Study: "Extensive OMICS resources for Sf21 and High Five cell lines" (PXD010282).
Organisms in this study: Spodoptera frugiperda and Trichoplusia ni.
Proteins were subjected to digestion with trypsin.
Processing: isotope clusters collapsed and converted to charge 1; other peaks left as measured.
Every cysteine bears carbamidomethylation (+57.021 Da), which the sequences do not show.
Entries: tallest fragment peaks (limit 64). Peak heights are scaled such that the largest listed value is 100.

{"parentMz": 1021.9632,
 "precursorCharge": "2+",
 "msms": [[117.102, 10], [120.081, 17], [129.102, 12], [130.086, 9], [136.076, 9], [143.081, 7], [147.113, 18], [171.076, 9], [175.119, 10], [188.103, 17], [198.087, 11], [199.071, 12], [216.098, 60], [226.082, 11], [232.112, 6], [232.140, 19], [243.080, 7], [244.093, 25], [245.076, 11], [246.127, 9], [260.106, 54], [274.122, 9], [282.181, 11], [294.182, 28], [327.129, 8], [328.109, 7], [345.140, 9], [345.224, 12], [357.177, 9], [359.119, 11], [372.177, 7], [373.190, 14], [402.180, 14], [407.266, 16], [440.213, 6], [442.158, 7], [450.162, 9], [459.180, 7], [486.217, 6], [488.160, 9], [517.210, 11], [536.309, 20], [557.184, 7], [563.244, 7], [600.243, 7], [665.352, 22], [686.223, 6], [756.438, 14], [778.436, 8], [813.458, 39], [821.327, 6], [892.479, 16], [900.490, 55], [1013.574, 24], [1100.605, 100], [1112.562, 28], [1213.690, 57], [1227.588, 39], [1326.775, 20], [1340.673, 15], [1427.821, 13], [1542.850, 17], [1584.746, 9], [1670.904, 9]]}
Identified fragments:
120.081: immonium F
129.102: y1-H2O
130.086: y1-NH3
136.076: immonium Y
147.113: y1
188.103: a2
198.087: b2-H2O
199.071: b2-NH3
216.098: b2
294.182: y2
327.129: internal-TNE-H2O
345.140: internal-TNE
357.177: internal-NIE
359.119: internal-NED
372.177: internal-IEE
407.266: y3
442.158: b4-NH3
450.162: internal-DGYN
459.180: b4
486.217: internal-NIEE
488.160: internal-NEDE
536.309: y4
557.184: b5-NH3
665.352: y5
686.223: b6-NH3
778.436: y6
892.479: y7
1112.562: y9
1227.588: y10
1340.673: y11
1584.746: y13
Interpretation: NTNEDEIDGYNIEELFK (0.75); NTENDEIDGYNIEELFK (0.25)